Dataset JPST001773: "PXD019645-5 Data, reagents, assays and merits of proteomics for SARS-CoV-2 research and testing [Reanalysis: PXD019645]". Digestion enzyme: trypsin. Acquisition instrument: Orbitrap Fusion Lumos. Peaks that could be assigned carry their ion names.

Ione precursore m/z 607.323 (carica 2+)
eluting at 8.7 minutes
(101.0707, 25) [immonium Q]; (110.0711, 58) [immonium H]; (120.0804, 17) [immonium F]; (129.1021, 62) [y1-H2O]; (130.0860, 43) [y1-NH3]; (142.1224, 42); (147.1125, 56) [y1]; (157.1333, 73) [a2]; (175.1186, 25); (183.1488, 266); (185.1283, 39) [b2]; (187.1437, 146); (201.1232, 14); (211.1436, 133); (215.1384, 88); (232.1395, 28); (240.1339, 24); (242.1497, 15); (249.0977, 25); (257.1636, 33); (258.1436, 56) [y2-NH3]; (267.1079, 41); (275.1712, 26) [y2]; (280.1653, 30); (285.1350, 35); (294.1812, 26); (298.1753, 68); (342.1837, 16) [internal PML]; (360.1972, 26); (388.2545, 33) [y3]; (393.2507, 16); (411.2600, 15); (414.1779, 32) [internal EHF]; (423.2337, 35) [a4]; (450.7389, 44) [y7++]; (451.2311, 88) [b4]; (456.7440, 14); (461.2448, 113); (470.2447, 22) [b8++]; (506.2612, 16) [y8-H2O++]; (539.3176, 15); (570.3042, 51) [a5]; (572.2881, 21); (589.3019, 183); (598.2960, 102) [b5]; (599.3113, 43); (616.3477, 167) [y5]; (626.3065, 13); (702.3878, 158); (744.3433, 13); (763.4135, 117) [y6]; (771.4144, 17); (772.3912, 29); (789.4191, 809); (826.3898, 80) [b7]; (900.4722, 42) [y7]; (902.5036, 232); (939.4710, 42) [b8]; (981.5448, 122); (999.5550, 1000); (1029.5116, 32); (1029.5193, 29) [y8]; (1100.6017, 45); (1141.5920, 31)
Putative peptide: ALEHFPMLQK
Confidence in the match: 0.99
Alternative assignments: nothing close
PTMs: none; Molecular formula: C56H88N14O14S; Monoisotopic mass: 1212.6325 Da; Intensity explained: 26%